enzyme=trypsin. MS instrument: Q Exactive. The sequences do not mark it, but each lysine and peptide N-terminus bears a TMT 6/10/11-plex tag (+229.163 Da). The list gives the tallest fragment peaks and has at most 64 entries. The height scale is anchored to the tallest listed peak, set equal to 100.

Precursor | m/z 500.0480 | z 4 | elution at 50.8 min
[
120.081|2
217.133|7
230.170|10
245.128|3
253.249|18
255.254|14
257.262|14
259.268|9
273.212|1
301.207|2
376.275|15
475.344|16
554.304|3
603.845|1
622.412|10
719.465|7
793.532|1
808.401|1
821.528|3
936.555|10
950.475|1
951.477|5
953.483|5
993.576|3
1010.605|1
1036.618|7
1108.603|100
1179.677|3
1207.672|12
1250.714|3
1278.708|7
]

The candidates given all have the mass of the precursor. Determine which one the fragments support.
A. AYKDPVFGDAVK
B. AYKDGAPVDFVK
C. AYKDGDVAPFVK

AYKDGDVAPFVK, candidate C.

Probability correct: 0.99
Assignments:
120.081,imm F
217.133,internal PF-CO
230.170,cleaved tag
245.128,internal PF
273.212,a1
301.207,b1
376.275,y1
475.344,y2
622.412,y3
719.465,y4
793.532,a3
821.528,b3
936.555,b4
993.576,b5
1108.603,b6
1179.677,a7
1207.672,b7
1250.714,a8
1278.708,b8